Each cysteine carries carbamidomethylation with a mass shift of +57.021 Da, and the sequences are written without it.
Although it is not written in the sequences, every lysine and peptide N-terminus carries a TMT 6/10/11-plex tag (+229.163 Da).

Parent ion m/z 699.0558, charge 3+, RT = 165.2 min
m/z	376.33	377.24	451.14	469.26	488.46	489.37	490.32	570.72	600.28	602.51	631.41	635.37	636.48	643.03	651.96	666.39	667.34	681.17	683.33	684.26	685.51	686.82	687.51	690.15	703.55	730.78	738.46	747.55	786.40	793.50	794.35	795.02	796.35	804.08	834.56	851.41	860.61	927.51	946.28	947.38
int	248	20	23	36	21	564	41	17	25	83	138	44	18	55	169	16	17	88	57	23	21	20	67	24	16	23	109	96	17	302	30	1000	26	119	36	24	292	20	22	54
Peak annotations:
| m/z | ion |
|---|---|
| 376.33 | y1 |
| 377.24 | y1+i |
| 489.37 | y2 |
| 490.32 | y2+i |
| 602.51 | y3 |
| 631.41 | b9^2 |
| 643.03 | y9-H2O^2 |
| 651.96 | y9^2 |
| 703.55 | y4 |
| 738.46 | b11-H2O^2 |
| 747.55 | b11^2 |
| 793.50 | b5 |
| 794.35 | b5+i |
| 795.02 | b12-H2O^2 |
| 804.08 | b12^2 |
| 834.56 | y5 |
| 860.61 | b13^2 |
Match: STFEVPENQMTILK
Probability: 90%
Elemental formula: C88[13C]8H157N19[15N]2O28S
Calculated mass: 2094.1437 Da
Mass error: +0.9 ppm
Matched intensity: 83%
Cleavages seen: 6 of 13
Protein's organism: Homo sapiens
Measured neutral mass: 2094.146 Da
Order taken from the database: S1-V5, P6-Q9

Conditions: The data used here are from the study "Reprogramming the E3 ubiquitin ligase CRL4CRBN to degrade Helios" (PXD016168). The material is from Homo sapiens. The sample: run type: fraction series; strain: Jurkat; material: cells; health: T-cell acute lymphoblastic leukemia cell line; time: 4 hours; tmt channels: vehicle (DMSO) x3, ALV1 1 µM, ALV2 1 µM; fraction: 13. Proteins were cut into peptides with trypsin. Mass spectrometer Orbitrap Fusion Lumos, fragmentation CID. The fragment scans are low resolution (about ±0.5 m/z).